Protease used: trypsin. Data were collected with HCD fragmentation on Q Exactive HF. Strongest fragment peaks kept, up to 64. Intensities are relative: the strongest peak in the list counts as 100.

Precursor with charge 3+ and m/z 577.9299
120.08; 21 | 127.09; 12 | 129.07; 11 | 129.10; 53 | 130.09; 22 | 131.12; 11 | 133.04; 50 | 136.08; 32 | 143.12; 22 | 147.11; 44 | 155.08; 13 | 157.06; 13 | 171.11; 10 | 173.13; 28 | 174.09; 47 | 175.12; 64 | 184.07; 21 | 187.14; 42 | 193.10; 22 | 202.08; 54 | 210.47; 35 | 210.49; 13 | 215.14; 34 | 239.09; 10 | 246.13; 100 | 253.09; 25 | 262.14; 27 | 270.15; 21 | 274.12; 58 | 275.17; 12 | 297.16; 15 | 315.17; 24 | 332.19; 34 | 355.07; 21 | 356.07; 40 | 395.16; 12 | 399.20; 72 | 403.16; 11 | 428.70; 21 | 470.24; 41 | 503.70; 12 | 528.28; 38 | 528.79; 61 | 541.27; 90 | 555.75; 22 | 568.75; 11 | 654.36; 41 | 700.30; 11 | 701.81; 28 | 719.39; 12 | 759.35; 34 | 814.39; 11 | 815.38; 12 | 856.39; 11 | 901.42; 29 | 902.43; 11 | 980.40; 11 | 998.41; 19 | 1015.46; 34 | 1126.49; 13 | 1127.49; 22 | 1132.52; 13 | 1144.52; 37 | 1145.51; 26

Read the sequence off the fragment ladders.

Charge 3+ and m/z 577.9299 put the neutral mass of the precursor at 1730.768 Da.

From a start of water plus a proton (19.018), the y ions read from the C-terminal end:
y1 147.11: +128.09 = K
y2 262.14: +115.03 = D
y3 399.20: +137.06 = H
y4 470.24: +71.04 = A
y5 541.27: +71.03 = A
y6 654.36: +113.09 = L/I
y7 814.39: +160.03 = C(+57.02)
y8 901.42: +87.03 = S
y9 1015.46: +114.04 = N
Going from the last y ion to the whole peptide (MH+): 716.32 = a gap, not read here

b series, read from the N-terminus, beginning at a proton (1.007):
b2 202.08: +201.07 = a gap that could be N + S
b3 315.17: +113.09 = L/I

Across the two ladders, b 315.17 to the complement of y 1015.46: 402.15 = a gap, not read here

So far the sequence reads [201.07]L[402.15]NSC[Carbamidomethyl]LAAHDK, with masses in place of the unread parts. Leu and Ile weigh the same, so both are written L.

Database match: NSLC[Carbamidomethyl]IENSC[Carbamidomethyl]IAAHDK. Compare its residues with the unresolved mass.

- NS: calculated 201.075, observed 201.07
- C[Carbamidomethyl]IE: calculated 402.157, observed 402.15
Total: 1730.772 Da calculated, 1730.768 Da from the precursor.

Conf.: 0.99
Assigned peaks:
m/z 541.27: y5
m/z 399.20: y3
m/z 202.08: b2
m/z 129.10: y1-H2O
m/z 133.04: Imm-C(cam)
m/z 174.09: a2
m/z 147.11: y1
m/z 654.36: y6
m/z 470.24: y4
m/z 1015.46: y9
m/z 901.42: y8
m/z 262.14: y2
m/z 315.17: b3
m/z 1127.49: y10-NH3
m/z 130.09: y1-NH3
m/z 184.07: b2-H2O
m/z 297.16: b3-H2O
m/z 1126.49: y10-H2O
m/z 395.16: AAHD internal
m/z 403.16: C[Carbamidomethyl]IE internal
m/z 814.39: y7
m/z 700.30: b6-NH3